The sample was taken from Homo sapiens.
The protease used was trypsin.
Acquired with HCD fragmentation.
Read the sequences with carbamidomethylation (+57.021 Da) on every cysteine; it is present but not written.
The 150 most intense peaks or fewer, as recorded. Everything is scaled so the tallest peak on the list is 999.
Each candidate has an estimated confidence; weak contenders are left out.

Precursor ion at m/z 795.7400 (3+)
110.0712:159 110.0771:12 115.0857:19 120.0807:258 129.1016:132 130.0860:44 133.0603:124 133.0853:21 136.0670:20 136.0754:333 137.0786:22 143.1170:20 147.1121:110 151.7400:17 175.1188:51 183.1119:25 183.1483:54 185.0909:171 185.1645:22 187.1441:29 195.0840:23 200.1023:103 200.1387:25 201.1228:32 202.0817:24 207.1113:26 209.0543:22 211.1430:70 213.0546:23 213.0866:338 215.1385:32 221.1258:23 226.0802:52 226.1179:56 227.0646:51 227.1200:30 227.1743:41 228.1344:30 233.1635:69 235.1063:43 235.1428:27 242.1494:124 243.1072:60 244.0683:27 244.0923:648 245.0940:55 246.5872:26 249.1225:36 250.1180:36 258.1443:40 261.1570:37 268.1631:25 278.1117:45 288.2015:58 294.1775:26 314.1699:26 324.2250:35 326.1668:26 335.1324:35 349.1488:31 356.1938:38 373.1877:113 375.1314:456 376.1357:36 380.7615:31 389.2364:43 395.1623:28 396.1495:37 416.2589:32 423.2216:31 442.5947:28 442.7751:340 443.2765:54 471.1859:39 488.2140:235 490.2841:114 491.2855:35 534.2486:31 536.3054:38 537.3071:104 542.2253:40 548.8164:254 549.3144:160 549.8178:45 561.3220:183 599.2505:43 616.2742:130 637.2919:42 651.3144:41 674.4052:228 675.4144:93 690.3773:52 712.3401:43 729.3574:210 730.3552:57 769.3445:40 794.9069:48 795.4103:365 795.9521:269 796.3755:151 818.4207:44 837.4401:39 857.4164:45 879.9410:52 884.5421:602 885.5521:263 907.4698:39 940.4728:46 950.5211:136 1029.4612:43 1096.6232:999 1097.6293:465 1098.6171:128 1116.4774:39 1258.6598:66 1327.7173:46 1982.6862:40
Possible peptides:
#1 DQMLQIQNSTEPDPLLATLEK selected as M+1, probability 0.90
Mods: none
Chemical formula: C102H170N26O37S
Calculated mass: 2383.1941 Da
Bond coverage: 13 of 20
Protein's organism: Homo sapiens
Precursor neutral mass: 2384.198 Da (M+1 peak)
Interpreted peaks: {"147.1121": "y1", "389.2364": "y3", "490.2841": "y4", "561.3220": "y5", "674.4052": "y6", "884.5421": "y8", "442.7751": "y8^2", "1096.6232": "y10", "548.8164": "y10^2", "244.0923": "b2", "375.1314": "b3", "488.2140": "b4", "616.2742": "b5", "729.3574": "b6", "857.4164": "b7", "129.1016": "y1-H2O", "130.0860": "y1-NH3", "258.1443": "y2-H2O", "226.0802": "b2-H2O", "227.0646": "b2-NH3", "471.1859": "b4-NH3", "599.2505": "b5-NH3", "183.1483": "PL-CO internal", "185.0909": "PD-CO internal", "187.1441": "TL-CO internal", "202.0817": "NS internal", "211.1430": "PL internal", "213.0866": "PD internal", "215.1385": "TL internal", "227.1743": "LL internal", "242.1494": "LQ internal", "243.1072": "QN internal", "324.2250": "PLL internal", "356.1938": "IQN internal", "373.1877": "QML internal", "423.2216": "PDPL internal", "536.3054": "PDPLL internal", "245.0940": "b2 isotope", "376.1357": "b3 isotope", "443.2765": "y8^2 isotope", "491.2855": "y4 isotope", "537.3071": "PDPLL internal isotope", "549.3144": "y10^2 isotope", "549.8178": "y10^2 2nd isotope", "675.4144": "y6 isotope", "730.3552": "b6 isotope", "885.5521": "y8 isotope", "1097.6293": "y10 isotope"}